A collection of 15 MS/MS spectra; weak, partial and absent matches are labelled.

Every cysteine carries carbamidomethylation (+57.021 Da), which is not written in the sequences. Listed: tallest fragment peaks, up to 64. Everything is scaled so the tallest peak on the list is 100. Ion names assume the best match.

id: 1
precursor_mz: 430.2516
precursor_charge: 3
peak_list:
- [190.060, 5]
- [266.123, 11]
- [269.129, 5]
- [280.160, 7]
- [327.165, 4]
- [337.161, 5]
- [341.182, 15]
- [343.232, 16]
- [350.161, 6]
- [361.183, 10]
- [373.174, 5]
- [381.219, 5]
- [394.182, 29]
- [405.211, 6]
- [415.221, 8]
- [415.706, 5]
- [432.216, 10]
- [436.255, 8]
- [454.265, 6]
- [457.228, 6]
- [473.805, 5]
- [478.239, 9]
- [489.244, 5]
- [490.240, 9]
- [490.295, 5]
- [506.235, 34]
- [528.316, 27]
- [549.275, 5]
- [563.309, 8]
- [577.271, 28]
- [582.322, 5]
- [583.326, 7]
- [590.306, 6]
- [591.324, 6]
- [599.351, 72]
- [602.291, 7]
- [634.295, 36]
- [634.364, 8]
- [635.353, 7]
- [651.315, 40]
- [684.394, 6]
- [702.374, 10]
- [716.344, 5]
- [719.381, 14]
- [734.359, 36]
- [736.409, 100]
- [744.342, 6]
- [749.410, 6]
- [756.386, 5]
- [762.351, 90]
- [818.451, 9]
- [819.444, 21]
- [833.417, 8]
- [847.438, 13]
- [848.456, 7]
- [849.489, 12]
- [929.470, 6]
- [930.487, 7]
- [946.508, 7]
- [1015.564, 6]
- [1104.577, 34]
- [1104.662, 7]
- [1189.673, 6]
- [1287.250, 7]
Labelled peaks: y3 +PVK (343.232), y5 +GQ (528.316), y6 +A (599.351), y7 +H (736.409), y8 +I (849.489), y12 (1189.673), b8++ (381.219), b9 +G (818.451), b10 +Q (946.508), y4-NH3 (454.265), y6-NH3 (582.322), y7-NH3 (719.381), b12-NH3++ (563.309), int. HAG (266.123), int. LSGT[Dehydrated] (341.182), int. HAGQ (394.182)
Matches: {"VLSGT[Dehydrated]IHAGQPVK": "uncertain", "VLS[Dehydrated]GTIHAGQPVK": "uncertain"}
The peaks do not settle the modification site.
Protein's organism: Mus musculus

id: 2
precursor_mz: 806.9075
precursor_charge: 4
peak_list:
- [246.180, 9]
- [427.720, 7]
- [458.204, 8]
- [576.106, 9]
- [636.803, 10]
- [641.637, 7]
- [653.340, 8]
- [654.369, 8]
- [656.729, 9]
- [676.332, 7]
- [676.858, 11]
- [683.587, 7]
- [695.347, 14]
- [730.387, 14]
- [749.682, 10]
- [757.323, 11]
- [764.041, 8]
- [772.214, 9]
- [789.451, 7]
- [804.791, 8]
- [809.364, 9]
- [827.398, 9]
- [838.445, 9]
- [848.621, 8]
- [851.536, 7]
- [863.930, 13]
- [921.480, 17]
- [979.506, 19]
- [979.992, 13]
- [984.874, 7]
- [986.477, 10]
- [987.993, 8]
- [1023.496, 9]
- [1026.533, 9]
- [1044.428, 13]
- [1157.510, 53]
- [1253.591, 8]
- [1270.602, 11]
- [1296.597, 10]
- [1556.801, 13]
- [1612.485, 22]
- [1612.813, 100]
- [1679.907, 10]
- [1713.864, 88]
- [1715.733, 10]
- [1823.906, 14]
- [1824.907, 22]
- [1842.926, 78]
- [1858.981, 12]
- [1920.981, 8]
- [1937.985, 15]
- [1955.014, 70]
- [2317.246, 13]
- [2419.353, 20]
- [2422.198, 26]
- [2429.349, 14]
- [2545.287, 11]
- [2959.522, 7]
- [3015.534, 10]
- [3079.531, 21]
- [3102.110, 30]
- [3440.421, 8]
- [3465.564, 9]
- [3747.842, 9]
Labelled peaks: y16 (1713.864), y17++ +Q (921.480), y18 +L (1955.014), b7 (757.323), b10 +TGE (1044.428), b11 +L (1157.510), b12 +L (1270.602), b15 +LQT (1612.813), y17-H2O (1823.906), y17-NH3 (1824.907), y18-NH3 (1937.985), y28-NH3 (3079.531)
Matches: {"AGPCLEETGELLLQTGGFSAHHFLQVLGDK": "uncertain"}

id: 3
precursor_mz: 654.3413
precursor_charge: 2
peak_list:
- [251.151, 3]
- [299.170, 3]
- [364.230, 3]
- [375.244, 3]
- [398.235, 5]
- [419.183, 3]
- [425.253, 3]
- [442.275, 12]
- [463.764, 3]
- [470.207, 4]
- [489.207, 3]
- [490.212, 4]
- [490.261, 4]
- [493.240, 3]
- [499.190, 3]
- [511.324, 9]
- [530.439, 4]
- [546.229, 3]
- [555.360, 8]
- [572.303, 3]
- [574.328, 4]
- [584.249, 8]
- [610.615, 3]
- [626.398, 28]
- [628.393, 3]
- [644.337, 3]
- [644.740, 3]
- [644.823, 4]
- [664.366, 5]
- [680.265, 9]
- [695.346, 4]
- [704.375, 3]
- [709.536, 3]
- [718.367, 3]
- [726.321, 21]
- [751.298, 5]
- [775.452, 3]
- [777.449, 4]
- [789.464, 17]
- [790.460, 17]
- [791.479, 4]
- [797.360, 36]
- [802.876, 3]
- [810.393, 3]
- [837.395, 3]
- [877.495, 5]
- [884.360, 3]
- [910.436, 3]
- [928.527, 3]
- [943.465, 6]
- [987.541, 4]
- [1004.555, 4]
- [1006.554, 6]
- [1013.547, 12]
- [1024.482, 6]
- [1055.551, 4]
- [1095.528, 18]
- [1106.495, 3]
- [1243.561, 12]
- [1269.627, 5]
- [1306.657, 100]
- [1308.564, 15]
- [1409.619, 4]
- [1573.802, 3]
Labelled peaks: y3 +CYK (470.207), y4 +N (584.249), y6 +AA (726.321), y7 +A (797.360), y8 +L (910.436), y9 +N (1024.482), y10 +A (1095.528), b4 (398.235), b5 +L (511.324), int. ANL (299.170)
Matches: {"LVANLAAANCYK": "secure"}
Explained intensity: 23%
Protein's organism: Mus musculus

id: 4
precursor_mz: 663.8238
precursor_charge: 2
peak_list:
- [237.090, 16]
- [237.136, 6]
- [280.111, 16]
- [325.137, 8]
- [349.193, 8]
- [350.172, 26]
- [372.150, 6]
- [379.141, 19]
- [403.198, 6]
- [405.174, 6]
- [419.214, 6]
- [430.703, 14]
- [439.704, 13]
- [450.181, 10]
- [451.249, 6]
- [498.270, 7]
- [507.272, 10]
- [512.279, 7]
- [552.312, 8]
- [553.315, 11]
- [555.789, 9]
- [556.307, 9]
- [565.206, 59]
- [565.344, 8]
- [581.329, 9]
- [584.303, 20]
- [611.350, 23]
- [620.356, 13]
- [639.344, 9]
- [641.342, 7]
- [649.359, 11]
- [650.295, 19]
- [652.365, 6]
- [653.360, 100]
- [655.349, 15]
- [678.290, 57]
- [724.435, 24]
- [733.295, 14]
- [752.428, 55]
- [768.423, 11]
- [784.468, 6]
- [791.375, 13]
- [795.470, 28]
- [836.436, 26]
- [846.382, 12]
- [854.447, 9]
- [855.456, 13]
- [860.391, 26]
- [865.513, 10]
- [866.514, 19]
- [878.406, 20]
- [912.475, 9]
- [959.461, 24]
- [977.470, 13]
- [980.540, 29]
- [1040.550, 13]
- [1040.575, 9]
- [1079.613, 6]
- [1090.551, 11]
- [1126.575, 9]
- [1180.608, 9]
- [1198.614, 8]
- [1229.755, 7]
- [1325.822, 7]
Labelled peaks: y2 +AM[Oxidation] (237.090), y3 +L (350.172), y6 +ISV (649.359), b3 +CFA (379.141), b4 +A (450.181), b5 +D (565.206), b6 +I (678.290), b7 +I (791.375), b8 +S (878.406), b9 +V (977.470), b10 +L (1090.551), b8-H2O (860.391), b9-H2O (959.461), a2 (280.111), a6 (650.295), int. FAAD (405.174)
Matches: {"CFAADIISVLAM[Oxidation]": "secure"}
Explained intensity: 34%
Protein's organism: Mus musculus

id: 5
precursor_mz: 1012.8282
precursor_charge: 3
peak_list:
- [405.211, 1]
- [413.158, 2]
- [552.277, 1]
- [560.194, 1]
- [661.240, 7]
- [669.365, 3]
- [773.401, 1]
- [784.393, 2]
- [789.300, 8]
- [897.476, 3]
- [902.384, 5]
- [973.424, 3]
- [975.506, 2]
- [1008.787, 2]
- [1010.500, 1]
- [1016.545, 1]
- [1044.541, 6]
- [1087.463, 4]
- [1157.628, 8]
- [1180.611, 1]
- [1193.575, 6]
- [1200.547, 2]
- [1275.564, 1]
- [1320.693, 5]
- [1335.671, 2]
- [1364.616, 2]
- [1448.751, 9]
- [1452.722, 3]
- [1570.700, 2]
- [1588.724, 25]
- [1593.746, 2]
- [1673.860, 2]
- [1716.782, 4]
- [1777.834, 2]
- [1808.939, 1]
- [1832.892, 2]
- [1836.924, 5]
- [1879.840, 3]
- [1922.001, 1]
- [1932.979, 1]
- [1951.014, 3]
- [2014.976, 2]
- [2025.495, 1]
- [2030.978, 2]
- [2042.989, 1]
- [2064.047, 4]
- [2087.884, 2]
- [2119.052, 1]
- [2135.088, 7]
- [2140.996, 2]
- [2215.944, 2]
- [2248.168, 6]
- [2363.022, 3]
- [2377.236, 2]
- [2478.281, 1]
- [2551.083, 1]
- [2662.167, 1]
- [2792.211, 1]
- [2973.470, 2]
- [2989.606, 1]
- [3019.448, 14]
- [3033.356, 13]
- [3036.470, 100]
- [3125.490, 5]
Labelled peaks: y3 +CPH (413.158), y4 +M[Oxidation] (560.194), y5 +T (661.240), y6 +Q (789.300), y7 +I (902.384), y8 +A (973.424), y9 +N (1087.463), y10 +L (1200.547), y13 +PQY (1588.724), y14 +Q (1716.782), y15 +Y (1879.840), b6 (669.365), b7 +D (784.393), b8 +L (897.476), b9 +F (1044.541), b10 +L (1157.628), b11 +Y (1320.693), b12 +Q (1448.751), b13++ +P (773.401), b14 +Q (1673.860), b15 +Y (1836.924), b16++ +L (975.506), b17 +N (2064.047), b18 +A (2135.088), b19 +I (2248.168), y13-H2O (1570.700), b16-NH3 (1932.979), a9 (1016.545), a15 (1808.939), p (3036.470), int. LYQ (405.211), int. FLYQ (552.277)
Matches: {"GRDNIIDLFLYQPQYLNAIQTM[Oxidation]CPH": "secure"}
Explained intensity: 73%
Protein's organism: Mus musculus

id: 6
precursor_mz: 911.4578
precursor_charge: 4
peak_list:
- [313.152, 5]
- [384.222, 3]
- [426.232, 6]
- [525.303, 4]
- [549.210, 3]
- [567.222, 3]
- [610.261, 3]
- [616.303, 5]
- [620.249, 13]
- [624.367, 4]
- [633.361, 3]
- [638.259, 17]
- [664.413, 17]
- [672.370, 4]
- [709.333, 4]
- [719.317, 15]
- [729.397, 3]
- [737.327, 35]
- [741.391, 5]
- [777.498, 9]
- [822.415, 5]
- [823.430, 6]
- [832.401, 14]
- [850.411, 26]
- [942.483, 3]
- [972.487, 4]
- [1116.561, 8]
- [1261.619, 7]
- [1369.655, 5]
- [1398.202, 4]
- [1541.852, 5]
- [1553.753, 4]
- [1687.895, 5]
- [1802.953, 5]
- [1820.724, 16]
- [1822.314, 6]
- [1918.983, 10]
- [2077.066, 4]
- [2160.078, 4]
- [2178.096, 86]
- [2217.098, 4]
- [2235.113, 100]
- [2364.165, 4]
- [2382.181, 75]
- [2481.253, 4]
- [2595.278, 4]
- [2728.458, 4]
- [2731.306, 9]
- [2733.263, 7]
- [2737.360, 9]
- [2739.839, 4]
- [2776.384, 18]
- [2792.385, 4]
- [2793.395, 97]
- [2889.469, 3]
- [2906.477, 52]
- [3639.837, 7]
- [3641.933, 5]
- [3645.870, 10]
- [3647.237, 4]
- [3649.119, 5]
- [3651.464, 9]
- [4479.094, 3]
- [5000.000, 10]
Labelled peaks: y6 (664.413), y7 +L (777.498), y14 (1541.852), y16 +NF (1802.953), y19 +PYD (2178.096), y20 +G (2235.113), y21 +F (2382.181), y22 +V (2481.253), y23 +N (2595.278), y25 +PT (2793.395), y26 +I (2906.477), b5 (567.222), b6 +A (638.259), b7 +V (737.327), b8 +I (850.411), b12 (1261.619), y19-H2O (2160.078), y20-H2O (2217.098), y21-H2O (2364.165), y25-NH3 (2776.384), y26-NH3 (2889.469), b5-H2O (549.210), b6-H2O (620.249), b7-H2O (719.317), b8-H2O (832.401), a6 (610.261), a7 (709.333), a8 (822.415), int. PTN (313.152), int. IPTN (426.232)
Matches: {"GCTFTAVIPTNVFGPYDNFNIEDGHVLPGLIHK": "probable"}
Explained intensity: 77%
Protein's organism: Mus musculus

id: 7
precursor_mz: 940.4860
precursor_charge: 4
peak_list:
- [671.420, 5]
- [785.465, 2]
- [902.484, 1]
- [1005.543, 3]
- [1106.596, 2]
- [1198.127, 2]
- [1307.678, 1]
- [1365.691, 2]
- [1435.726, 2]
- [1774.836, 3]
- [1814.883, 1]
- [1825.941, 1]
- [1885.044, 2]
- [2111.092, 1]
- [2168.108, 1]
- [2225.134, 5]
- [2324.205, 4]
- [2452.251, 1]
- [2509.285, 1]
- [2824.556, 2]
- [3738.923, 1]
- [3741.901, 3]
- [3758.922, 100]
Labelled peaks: y13 (1435.726), b10 (1106.596), b17 (1825.941), b22 (2324.205), b23++ +A (1198.127), b8-H2O (902.484), p (3758.922)
Matches: {"VHTLCLPVVSSLADVYAGVDVQAAVCLLANM[Dioxidation]AVDR": "outside chance"}

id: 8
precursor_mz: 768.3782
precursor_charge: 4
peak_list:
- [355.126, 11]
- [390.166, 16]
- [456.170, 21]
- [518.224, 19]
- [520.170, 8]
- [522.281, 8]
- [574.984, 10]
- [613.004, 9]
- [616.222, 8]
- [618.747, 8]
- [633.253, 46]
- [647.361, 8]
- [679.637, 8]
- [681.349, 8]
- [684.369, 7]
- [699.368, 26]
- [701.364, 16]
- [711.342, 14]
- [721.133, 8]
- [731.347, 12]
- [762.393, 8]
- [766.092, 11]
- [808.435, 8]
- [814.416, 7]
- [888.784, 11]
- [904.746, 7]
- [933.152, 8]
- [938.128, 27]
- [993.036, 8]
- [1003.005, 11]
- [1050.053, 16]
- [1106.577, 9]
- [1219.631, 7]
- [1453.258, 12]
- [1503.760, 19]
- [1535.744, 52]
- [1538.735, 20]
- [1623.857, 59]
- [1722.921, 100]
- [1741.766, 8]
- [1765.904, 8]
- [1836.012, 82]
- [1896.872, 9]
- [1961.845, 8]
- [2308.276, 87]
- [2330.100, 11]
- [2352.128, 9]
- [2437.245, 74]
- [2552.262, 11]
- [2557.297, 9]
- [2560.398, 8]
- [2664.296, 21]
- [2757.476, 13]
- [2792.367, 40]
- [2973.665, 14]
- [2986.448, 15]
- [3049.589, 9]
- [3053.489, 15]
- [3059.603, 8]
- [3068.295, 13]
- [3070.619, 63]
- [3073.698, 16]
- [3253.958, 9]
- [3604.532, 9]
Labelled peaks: y7 (699.368), y15 (1623.857), y16 +V (1722.921), y16+++ (574.984), y17 +L (1836.012), y20++ +NDF (1106.577), y22++ +PE (1219.631), b3 +LM[Oxidation]E (390.166), b4 +Q (518.224), b5 +D (633.253), y7-H2O (681.349), y24-NH3 (2664.296), y25-H2O (2792.367), b5-NH3 (616.222), p++ (1535.744), int. DPEN (456.170), int. M[Oxidation]EQD (520.170)
Matches: {"LM[Oxidation]EQDPENDFLVTSHIHLHVPEGATPK": "probable"}
Explained intensity: 43%
Protein's organism: Mus musculus

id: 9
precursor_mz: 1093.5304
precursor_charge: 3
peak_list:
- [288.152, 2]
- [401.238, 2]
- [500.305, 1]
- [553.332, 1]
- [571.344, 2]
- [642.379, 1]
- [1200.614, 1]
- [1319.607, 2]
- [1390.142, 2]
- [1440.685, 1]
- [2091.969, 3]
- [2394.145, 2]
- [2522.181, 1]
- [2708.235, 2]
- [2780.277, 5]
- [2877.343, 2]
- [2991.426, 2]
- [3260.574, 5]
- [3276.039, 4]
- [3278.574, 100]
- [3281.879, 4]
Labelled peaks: y19 (2091.969), y23 (2522.181), y25 +AD (2708.235), y26++ +A (1390.142), y28 +IV (2991.426), b3 +SSI (288.152), b4 +I (401.238), b5 +V (500.305), b6 +A (571.344), b7 +A (642.379), b6-H2O (553.332), p (3278.574)
Matches: {"SSIIVAADESTISW[Dioxidation]GPSPTFGELGYGDHKPK": "outside chance"}

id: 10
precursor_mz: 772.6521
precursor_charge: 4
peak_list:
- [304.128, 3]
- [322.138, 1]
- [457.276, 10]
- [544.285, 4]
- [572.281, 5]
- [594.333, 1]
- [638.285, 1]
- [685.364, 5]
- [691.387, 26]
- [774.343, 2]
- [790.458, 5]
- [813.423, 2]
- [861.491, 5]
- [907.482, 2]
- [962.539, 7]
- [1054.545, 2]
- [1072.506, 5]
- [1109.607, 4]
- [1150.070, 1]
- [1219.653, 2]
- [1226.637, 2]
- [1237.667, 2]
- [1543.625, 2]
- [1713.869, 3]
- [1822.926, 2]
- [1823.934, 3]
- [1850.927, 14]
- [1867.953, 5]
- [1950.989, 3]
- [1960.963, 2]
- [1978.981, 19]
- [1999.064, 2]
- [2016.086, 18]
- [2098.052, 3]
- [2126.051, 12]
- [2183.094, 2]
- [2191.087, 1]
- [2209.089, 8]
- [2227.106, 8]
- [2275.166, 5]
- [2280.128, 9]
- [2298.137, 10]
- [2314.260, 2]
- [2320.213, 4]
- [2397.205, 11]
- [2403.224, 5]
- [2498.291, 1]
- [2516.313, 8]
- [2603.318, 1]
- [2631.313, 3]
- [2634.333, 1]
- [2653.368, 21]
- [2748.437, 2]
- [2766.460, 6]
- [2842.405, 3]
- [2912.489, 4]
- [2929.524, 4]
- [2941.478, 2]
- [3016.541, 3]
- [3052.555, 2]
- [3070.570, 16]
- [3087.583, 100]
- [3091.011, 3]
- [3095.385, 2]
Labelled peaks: y4 (457.276), y5 +H (594.333), y6 +P (691.387), y7 +V (790.458), y8 +A (861.491), y9 +T (962.539), y10 +F (1109.607), y11 +Q (1237.667), y17 (2016.086), y20 +GSD (2275.166), y21 +Q (2403.224), y22 +L (2516.313), y23 +H (2653.368), y24 +I (2766.460), y25 +Y (2929.524), y26 +S (3016.541), b3 +ASY (322.138), b5 +IH (572.281), b6 +L (685.364), b7 +Q (813.423), b10 +GSD (1072.506), b15 (1713.869), b16 +H (1850.927), b17 +Q (1978.981), b18 +F (2126.051), b19 +T (2227.106), b20 +A (2298.137), b21 +V (2397.205), b23 +PH (2631.313), b25 +PN (2842.405), b26 +V (2941.478), y11-H2O (1219.653), y17-NH3 (1999.064), y22-H2O (2498.291), y24-H2O (2748.437), y25-NH3 (2912.489), b3-H2O (304.128), b17-H2O (1960.963), b19-H2O (2209.089), b20-H2O (2280.128), a5 (544.285), a16 (1822.926), a17 (1950.989), a18 (2098.052), a23 (2603.318), p (3087.583), a16 isotope (1823.934)
Matches: {"ASYIHLQGSDLRPQFHQFTAVPHPNVK": "probable"}
Explained intensity: 89%

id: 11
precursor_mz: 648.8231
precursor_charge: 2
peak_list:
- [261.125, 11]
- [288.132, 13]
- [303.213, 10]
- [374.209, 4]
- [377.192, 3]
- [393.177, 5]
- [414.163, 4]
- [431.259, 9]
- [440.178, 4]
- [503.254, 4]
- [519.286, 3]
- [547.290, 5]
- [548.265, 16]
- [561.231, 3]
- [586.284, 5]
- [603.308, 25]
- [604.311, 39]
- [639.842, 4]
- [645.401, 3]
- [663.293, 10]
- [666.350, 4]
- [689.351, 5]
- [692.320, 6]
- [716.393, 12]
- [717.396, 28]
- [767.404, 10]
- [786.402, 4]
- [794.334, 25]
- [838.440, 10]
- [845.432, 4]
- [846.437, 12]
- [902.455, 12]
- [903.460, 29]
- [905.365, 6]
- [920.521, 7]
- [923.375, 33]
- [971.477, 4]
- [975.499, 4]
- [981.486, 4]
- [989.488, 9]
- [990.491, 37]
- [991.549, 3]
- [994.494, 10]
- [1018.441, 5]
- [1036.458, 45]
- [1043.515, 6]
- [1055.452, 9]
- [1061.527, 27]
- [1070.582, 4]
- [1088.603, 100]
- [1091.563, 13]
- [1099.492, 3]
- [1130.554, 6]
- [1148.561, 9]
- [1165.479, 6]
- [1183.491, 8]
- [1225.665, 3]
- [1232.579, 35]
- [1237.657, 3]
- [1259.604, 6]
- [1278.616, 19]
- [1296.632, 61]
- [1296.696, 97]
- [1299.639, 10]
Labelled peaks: y5 (519.286), y6 +F (666.350), y7 +T (767.404), y8 +A (838.440), y9 +H (975.499), p (1296.632)
Matches: {"FSSHATFSLSGR": "favoured"}

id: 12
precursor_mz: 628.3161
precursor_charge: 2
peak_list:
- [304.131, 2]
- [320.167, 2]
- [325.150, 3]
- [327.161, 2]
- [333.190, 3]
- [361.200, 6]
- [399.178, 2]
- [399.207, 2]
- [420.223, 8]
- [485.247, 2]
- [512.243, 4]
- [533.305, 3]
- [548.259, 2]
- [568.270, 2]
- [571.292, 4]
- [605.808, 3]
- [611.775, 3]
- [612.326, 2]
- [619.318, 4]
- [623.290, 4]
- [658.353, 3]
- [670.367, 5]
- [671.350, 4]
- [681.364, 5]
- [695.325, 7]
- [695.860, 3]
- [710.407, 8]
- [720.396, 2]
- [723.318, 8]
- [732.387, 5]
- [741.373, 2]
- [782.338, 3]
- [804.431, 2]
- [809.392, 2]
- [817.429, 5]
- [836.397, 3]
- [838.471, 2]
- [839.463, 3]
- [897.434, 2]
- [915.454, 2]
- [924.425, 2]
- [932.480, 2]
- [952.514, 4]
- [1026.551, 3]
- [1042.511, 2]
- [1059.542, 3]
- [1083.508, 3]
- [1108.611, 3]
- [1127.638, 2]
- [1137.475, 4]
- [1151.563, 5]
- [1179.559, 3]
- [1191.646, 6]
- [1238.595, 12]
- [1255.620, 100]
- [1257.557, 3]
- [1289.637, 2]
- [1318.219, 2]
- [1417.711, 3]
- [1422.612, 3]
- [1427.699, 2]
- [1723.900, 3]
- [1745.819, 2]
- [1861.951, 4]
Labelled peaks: y2 +WR (361.200), y5 +HVL (710.407), y6 +Q (838.471), y8 +ST (1026.551), y9++ +D (571.292), b8 (782.338), p (1255.620)
Matches: {"GGDSTQHVLWR": "favoured"}

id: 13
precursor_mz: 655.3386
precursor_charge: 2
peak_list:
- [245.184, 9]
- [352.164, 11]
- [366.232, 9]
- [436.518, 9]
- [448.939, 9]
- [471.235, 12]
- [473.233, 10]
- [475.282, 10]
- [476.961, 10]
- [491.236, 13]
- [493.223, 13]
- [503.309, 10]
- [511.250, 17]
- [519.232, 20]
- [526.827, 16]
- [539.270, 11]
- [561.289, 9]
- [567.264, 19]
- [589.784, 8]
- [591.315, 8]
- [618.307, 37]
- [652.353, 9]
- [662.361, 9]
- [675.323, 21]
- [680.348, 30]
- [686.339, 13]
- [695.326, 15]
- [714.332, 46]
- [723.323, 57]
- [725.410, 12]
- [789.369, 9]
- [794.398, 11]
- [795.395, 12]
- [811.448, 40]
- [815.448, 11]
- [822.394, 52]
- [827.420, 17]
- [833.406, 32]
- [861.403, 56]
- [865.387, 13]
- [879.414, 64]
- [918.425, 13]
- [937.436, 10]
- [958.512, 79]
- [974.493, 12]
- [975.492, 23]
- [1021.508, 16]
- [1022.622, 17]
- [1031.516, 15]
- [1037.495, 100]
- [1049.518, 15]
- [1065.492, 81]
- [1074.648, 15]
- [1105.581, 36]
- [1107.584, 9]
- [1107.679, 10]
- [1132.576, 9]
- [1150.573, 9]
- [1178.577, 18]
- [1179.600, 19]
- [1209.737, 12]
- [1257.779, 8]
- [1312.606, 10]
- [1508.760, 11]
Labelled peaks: y2 +LL (245.184), y7 (811.448), y8 +F (958.512), y9 +F (1105.581), b3 +GFF (352.164), b6 +FSH (723.323), b7 +V (822.394), b8 +G (879.414), b9 +W (1065.492), b10 +L (1178.577), b8-H2O (861.403), a6 (695.326), a7 (794.398), a9 (1037.495), int. FSHV (471.235), int. FFSH (519.232)
Matches: {"GFFFSHVGWLL": "secure"}
Explained intensity: 49%

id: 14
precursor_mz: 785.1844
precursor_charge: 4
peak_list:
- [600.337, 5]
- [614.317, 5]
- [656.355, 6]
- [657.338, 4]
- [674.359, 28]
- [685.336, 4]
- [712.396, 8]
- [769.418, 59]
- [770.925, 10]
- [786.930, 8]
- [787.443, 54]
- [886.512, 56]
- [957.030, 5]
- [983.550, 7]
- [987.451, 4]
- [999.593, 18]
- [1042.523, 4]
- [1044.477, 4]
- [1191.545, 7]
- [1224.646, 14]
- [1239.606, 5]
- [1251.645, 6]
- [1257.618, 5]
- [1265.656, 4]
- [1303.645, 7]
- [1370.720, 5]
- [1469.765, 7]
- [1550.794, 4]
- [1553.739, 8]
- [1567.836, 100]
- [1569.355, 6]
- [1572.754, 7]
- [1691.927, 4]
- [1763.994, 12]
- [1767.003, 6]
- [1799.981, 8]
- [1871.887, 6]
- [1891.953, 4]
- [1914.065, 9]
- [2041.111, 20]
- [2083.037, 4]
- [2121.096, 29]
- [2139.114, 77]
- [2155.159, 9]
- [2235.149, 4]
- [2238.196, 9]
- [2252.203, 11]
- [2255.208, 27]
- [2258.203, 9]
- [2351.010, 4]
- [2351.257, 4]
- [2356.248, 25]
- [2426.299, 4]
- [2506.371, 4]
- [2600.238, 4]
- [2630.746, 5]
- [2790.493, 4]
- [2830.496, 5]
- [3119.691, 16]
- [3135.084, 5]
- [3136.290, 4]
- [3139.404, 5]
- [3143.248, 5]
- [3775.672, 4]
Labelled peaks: y6 (712.396), y7 +G (769.418), y9 +TL (983.550), y18 (2139.114), y19 +L (2252.203), y20 +V (2351.257), b6 (674.359), b7 +L (787.443), b8 +V (886.512), b9 +L (999.593), b15 (1799.981), b16++ +I (957.030), b17 +Q (2041.111), b18 +N (2155.159), b21 +TLG (2426.299), y18-H2O (2121.096), b6-H2O (656.355), b6-NH3 (657.338), b19-H2O (2238.196), p++ (1569.355)
Matches: {"RYPLSGLVLPTLRDW[Dioxidation]IQNTLGVSLEHK": "outside chance"}

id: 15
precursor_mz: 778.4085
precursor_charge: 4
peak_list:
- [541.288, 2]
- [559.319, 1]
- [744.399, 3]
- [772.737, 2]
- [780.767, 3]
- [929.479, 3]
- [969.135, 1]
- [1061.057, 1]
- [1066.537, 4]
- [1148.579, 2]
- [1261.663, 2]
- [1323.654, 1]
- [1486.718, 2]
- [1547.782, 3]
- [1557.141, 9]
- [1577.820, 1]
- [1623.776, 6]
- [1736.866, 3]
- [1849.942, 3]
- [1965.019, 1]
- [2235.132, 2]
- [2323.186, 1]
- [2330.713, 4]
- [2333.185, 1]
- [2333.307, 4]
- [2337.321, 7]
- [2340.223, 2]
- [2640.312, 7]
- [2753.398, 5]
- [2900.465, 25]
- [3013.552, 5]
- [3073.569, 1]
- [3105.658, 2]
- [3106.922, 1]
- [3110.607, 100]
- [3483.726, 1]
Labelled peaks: y5 (559.319), y7 +GQ (744.399), y9 +GQ (929.479), y10 +H (1066.537), y12 +AW (1323.654), y13 +Y (1486.718), y14 +H (1623.776), y15 +L (1736.866), y16 +I (1849.942), y19++ +SAI (1061.057), y20 +N (2235.132), y24 (2640.312), y25 +L (2753.398), y26 +F (2900.465), y27 +I (3013.552), b11 (1148.579), b12 +I (1261.663), p (3110.607)
Matches: {"PIFLGNHPNSAIILHYAWHGQGQSPSIR": "secure"}
Explained intensity: 79%
Protein's organism: Mus musculus

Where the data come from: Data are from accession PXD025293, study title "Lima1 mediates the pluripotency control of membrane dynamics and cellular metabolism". Material from Mus musculus was analysed. Digestion protease: trypsin. MS/MS acquired on timsTOF Pro. These are deconvoluted peaks, so an ion of higher charge, the precursor included, can appear at its 1+ m/z.